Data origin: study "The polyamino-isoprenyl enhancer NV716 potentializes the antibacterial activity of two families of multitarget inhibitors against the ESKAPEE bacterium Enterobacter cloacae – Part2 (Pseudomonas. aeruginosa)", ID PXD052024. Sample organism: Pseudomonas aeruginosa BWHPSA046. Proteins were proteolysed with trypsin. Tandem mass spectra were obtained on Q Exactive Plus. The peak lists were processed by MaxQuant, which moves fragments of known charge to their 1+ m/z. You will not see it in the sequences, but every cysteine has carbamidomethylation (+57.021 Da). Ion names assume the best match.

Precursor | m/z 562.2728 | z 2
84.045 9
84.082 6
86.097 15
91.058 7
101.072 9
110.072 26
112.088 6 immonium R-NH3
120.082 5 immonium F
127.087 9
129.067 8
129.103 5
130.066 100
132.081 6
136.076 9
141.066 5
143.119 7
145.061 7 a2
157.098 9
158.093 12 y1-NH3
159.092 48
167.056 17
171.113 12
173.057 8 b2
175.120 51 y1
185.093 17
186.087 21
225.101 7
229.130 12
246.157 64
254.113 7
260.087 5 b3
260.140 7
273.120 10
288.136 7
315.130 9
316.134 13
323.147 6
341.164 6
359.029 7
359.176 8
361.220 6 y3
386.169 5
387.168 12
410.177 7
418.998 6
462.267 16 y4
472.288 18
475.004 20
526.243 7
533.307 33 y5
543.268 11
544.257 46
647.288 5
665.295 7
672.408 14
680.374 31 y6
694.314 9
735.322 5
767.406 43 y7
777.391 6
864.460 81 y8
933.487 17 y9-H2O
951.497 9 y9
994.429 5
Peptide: GDSPSFATSVR - high, 99%
Elemental formula: C47H74N14O18
Theoretical neutral mass: 1122.5306 Da
Error: +0.4 ppm
Intensity explained: 32%
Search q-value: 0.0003